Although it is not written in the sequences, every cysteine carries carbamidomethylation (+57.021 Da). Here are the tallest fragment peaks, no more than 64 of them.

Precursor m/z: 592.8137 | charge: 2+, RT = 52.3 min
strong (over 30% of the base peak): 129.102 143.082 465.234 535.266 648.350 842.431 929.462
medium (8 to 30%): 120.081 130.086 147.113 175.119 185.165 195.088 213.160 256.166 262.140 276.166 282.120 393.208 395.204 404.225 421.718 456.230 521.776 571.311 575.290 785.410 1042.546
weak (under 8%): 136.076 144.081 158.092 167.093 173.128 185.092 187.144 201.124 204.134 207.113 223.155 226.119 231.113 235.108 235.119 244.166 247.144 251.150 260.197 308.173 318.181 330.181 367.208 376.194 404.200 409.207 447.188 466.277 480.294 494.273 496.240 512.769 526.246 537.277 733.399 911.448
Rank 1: (carb)-VLSGHLMQTR
Certainty: 99%
Modifications: carbamylation on the N-terminus
Formula: C49H85N17O15S
Theoretical neutral mass: 1183.6132 Da
Cleavages seen: 9 of 9
Source protein: Zinc finger CCCH domain-containing protein 14 (ZC3H14, Q6PJT7)
Position in protein: 496-505
Measured neutral mass: 1183.613 Da
Peak annotations:
* 929.46 = y8+
* 648.35 = y5+
* 842.43 = y7+
* 535.27 = y4+
* 465.23 = y8++
* 143.08 = b1+
* 393.21 = y6++
* 1042.55 = y9+
* 175.12 = y1+
* 521.78 = y9++
* 785.41 = y6+
* 421.72 = y7++
* 395.20 = LSGH internal
* 256.17 = b2+
* 282.12 = SGH internal
* 404.23 = y3+
* 195.09 = GH internal
* 456.23 = y8-H2O++
* 276.17 = y2+
* 201.12 = LS internal
* 512.77 = y9-H2O++
* 167.09 = GH-CO internal
* 537.28 = b5+
* 308.17 = GHL internal
* 911.45 = y8-H2O+
* 251.15 = HL internal
* 173.13 = LS-CO internal
* 223.16 = HL-CO internal
* 158.09 = y1-NH3+

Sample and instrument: The analysed material came from Homo sapiens. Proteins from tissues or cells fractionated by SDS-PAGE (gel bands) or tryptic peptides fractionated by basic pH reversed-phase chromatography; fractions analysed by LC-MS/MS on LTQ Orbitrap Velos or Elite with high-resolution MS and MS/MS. Sample conditions: clinical group: histologically normal; time: adult; material: CD4+ T cells; extract: basic reversed-phase peptide fractionation; method: basic reversed-phase fractionation, LTQ Orbitrap Elite; fraction: 17. Proteolysis: trypsin. The fragmentation method was HCD.